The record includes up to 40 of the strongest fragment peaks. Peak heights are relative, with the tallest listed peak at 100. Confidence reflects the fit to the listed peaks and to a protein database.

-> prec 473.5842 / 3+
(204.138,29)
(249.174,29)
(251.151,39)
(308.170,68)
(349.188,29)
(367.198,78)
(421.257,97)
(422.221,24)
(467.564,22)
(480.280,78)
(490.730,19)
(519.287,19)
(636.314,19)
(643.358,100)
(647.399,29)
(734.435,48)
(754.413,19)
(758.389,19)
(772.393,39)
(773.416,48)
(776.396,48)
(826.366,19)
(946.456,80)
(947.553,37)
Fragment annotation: b4 (421.257), y3 (367.198), y4 (480.280), b3 (308.170), b7 (776.396), b2 (251.151), y6 (772.393), y2 (204.138), y3-H2O (349.188), b7-H2O (758.389)
Match: LHGLPEEYLYGK
Match probability: 0.99
Molecular formula: C67H99N15O19
Monoisotopic mass: 1417.7242 Da
Bonds covered: 8 of 11
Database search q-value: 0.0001
Observed mass: 1417.731 Da

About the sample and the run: The sample was prepared from Xenopus laevis. Formaldehyde cross-linked nuclei, sonication, immunoprecipitation with anti-Plk1 or pre-immune serum on protein A Sepharose, short SDS-PAGE, in-gel trypsin digestion; nanoRSLC C18 75 cm, 180 min gradient, TripleTOF 4600, DDA top 20 CID. The sample: material: chromatin immunoprecipitate from sperm nuclei replicated in egg extract; extract: formaldehyde cross-linked chromatin immunoprecipitation, in-gel tryptic digest. Digestion protease: trypsin. Source instrument: TripleTOF 4600.